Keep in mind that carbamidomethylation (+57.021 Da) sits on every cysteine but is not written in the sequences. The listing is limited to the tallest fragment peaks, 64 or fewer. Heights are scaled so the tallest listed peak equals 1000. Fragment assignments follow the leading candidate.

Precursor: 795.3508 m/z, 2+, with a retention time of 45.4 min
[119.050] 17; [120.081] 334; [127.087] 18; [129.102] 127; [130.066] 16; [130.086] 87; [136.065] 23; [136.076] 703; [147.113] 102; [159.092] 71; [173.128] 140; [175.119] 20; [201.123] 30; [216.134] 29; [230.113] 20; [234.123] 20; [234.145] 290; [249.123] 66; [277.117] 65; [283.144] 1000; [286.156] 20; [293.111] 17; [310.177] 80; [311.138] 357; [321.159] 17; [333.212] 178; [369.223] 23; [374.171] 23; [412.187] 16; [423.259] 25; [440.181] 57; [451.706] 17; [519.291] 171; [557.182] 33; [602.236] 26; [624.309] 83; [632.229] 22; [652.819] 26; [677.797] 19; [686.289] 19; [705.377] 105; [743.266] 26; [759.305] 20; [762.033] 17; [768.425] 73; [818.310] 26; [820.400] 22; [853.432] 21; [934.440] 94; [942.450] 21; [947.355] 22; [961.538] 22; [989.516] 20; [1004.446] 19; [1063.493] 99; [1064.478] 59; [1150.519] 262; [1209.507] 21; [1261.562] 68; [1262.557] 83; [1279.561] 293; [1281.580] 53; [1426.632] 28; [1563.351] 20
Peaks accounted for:
147.11 → y1
234.15 → y2
333.21 → y3
519.29 → y4
705.38 → y5
820.40 → y6
934.44 → y7
1063.49 → y8
1150.52 → y9
1279.56 → y10
1426.63 → y11
311.14 → b2
440.18 → b3
129.10 → y1-18
130.09 → y1-17
216.13 → y2-18
1261.56 → y10-18
283.14 → a2
412.19 → a3
249.12 → internal FE-28
277.12 → internal FE
286.16 → internal WV
602.24 → internal NDWW
120.08 → F immonium
136.08 → Y immonium
159.09 → W immonium
1262.56 → y10-18 iso1
Peptide call: YFESENDWWVSK
Certainty: almost certain, 99%
Next best: none
PTMs: none | Molecular formula: C75H96N16O23 | Calculated mass: 1588.6834 Da | Precursor error: +2.3 ppm | Taxon: Homo sapiens | Order not shown by the fragments: none

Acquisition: This one is from Homo sapiens. Fragmentation used: HCD.